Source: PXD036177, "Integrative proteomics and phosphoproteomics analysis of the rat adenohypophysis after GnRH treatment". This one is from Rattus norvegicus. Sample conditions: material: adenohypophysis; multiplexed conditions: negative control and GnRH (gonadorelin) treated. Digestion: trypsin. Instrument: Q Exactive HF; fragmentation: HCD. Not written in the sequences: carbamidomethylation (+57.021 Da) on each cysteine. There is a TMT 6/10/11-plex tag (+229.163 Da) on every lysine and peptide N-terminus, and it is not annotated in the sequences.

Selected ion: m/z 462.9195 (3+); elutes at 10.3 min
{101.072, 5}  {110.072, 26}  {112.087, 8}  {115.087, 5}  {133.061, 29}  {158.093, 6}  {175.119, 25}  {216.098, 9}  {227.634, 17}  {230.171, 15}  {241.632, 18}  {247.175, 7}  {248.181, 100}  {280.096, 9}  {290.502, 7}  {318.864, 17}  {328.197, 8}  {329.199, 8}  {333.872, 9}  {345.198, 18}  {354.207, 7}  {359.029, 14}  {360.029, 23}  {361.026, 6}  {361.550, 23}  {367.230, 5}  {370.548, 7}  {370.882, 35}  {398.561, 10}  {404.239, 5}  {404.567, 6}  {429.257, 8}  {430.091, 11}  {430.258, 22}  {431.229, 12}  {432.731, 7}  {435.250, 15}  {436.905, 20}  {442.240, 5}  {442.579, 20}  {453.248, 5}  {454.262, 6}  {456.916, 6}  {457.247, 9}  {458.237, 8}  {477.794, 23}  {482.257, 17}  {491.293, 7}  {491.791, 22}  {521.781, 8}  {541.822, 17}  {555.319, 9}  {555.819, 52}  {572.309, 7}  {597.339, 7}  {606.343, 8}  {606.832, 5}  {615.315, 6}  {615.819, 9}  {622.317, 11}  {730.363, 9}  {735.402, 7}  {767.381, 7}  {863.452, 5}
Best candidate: none found